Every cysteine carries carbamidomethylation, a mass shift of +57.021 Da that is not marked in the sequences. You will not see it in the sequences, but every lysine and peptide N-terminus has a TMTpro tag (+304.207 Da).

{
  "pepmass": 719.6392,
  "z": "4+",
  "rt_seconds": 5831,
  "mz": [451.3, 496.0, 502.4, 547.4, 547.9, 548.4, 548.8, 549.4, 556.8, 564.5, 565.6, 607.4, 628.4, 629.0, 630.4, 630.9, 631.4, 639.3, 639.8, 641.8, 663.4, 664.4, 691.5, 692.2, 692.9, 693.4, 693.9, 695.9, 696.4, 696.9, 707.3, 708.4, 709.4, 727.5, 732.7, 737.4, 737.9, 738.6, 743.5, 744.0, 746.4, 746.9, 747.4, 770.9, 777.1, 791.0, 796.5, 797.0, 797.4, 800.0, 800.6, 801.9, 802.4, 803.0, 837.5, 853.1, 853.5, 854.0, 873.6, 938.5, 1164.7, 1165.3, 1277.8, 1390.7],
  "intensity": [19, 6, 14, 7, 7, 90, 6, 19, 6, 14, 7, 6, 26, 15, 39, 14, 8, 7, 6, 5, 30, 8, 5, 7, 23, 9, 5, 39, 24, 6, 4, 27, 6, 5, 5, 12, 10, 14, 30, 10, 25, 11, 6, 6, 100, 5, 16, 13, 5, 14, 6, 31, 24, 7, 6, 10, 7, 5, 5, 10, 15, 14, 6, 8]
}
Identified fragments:
451.3 → y1
548.4 → y2
628.4 → y5++
630.4 → b8-H2O++
639.3 → b8++
663.4 → y3
664.4 → y3 M+1
692.9 → y6++
695.9 → b9++
737.4 → b10-H2O++
743.5 → y7++
746.4 → b10++
791.0 → y8-H2O++
800.0 → y8++
801.9 → b11-H2O++
873.6 → y9++
1164.7 → b14++
1277.8 → b8
1390.7 → b9
Ranked matches:
* IGDEYFTFITECKDPK	0.99
Modified residues: only the fixed ones
Formula: C113[13C]21H206N22[15N]6O38S
Error: -0.6 ppm
Explained intensity: 45%
Backbone bonds with an ion: 8 of 15
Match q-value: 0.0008
Source protein: T-complex protein 1 subunit gamma (CCT3, G7MDZ6)
Location: 355-370
Measured neutral mass: 2874.528 Da
Stretches of unproven order: I1-T7, C12-K13

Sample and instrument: Sampled organism(s): Macaca mulatta. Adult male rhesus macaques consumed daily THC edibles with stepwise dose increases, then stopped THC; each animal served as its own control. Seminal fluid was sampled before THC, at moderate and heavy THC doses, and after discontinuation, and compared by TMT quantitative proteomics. Sample conditions: run type: fraction series; material: seminal fluid; mixed conditions: pre-THC, moderate THC, heavy THC and post-discontinuation samples plus pooled reference. For digestion, trypsin was used. Analysis was carried out on Orbitrap Fusion. Low-resolution MS/MS; allow 0.5 m/z on fragment masses.